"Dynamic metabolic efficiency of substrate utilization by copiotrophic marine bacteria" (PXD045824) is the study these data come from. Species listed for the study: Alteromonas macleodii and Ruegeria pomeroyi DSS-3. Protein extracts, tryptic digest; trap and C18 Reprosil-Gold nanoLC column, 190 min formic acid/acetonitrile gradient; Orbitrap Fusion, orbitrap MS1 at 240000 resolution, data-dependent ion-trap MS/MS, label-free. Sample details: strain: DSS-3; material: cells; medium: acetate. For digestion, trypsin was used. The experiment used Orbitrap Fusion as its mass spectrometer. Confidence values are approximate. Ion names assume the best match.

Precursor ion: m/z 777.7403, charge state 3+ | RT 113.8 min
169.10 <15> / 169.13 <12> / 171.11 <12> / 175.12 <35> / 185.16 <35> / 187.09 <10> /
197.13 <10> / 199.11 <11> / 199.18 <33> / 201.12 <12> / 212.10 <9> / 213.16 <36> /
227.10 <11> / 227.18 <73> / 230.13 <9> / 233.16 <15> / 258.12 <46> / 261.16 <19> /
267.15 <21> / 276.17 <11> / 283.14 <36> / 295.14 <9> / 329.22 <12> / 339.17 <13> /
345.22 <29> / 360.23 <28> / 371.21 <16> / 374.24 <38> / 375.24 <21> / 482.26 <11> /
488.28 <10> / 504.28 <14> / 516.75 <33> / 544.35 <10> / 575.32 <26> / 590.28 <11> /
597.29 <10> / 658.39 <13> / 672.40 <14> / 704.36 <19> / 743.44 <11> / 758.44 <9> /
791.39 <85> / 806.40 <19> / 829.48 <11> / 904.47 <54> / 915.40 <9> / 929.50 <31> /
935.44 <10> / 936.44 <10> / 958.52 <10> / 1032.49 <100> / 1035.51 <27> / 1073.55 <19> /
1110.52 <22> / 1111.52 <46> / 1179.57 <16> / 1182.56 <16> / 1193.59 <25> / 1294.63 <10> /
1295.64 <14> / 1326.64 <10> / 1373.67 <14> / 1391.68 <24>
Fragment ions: y1 +R at 175.12, y2 +T at 276.17, y4 +EV at 504.28, y5 +A at 575.32, y6 +E at 704.36, y7 +S at 791.39, y8 +I at 904.47, y9 +M at 1035.51, y11 +GT at 1193.59, y12 +T at 1294.63, y13 +P at 1391.68, b2 +LV at 213.16, b3 +F at 360.23, b5 +LA at 544.35, b6 +N at 658.39, y13-H2O at 1373.67, a2 at 185.16, internal ANP at 283.14, y12 M+1 at 1295.64
Possible identities:
1) LVFLANPANPTGTMISEAEVTR (99%)
Modifications: none; Calculated mass: 2330.1940 Da; Precursor error: +2.2 ppm; Matched intensity: 37%; Bond coverage: 15 of 21; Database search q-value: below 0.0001; From protein: Histidinol-phosphate aminotransferase (hisC, Q5LNM6); Protein positions: 152-173; Species: Ruegeria pomeroyi; Precursor neutral mass: 2330.199 Da